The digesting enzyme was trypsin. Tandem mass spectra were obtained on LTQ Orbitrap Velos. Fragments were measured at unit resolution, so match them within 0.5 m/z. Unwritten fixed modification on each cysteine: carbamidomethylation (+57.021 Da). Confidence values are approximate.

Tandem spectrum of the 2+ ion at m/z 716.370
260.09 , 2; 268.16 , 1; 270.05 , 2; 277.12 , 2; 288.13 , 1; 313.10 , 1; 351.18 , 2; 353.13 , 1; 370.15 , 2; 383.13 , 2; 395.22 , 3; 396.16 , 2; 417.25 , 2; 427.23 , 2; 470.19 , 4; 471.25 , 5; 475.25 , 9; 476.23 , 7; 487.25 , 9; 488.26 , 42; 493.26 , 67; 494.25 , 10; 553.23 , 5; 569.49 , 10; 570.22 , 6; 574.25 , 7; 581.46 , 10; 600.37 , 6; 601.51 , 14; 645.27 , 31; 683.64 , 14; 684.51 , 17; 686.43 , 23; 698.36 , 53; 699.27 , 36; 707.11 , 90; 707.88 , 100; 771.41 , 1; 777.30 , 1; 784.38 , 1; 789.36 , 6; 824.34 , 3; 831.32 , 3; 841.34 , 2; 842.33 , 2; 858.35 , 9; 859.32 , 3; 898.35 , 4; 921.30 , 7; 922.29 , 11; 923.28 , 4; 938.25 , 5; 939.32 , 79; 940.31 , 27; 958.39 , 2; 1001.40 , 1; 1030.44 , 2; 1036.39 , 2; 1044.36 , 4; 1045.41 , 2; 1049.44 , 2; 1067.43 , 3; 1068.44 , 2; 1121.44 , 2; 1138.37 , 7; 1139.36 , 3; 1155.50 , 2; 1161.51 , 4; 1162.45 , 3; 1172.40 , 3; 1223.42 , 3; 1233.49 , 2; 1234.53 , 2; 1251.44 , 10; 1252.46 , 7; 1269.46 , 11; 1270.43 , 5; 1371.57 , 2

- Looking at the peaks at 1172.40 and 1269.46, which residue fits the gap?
  Gap: 97.06 | Match: proline (P) | Residue mass: 97.05

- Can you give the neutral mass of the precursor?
  1430.725 Da, the result of (m/z minus 1.00728) times 2.

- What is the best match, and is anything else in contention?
  R(+6)PQGESYDQAIR(+6) (very strong)

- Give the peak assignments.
  260.09 is b2 | 370.15 is b3-H2O | 475.25 is y4-H2O | 493.26 is y4 | 574.25 is b5 | 707.11 is precursor-H2O²⁺ | 824.34 is b7 | 858.35 is y7 | 859.32 is y7 M+1 | 921.30 is b8-H2O | 922.29 is b8-NH3 | 923.28 is b8-NH3 M+1 | 939.32 is b8 | 940.31 is b8 M+1 | 1044.36 is y9 | 1045.41 is y9 M+1 | 1067.43 is b9 | 1068.44 is b9 M+1 | 1121.44 is b10-NH3 | 1138.37 is b10 | 1139.36 is b10 M+1 | 1155.50 is y10-NH3 | 1172.40 is y10 | 1223.42 is a11 | 1233.49 is b11-H2O | 1251.44 is b11 | 1269.46 is y11 | 1270.43 is y11 M+1

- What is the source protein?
  Transcription elongation factor SPT6 (SUPT6H, Q7KZ85), residues 1178 to 1189.

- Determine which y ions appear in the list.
  y4, y7, y9, y10 and y11.

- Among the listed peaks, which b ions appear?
  b2, b5, b7, b8, b9, b10 and b11.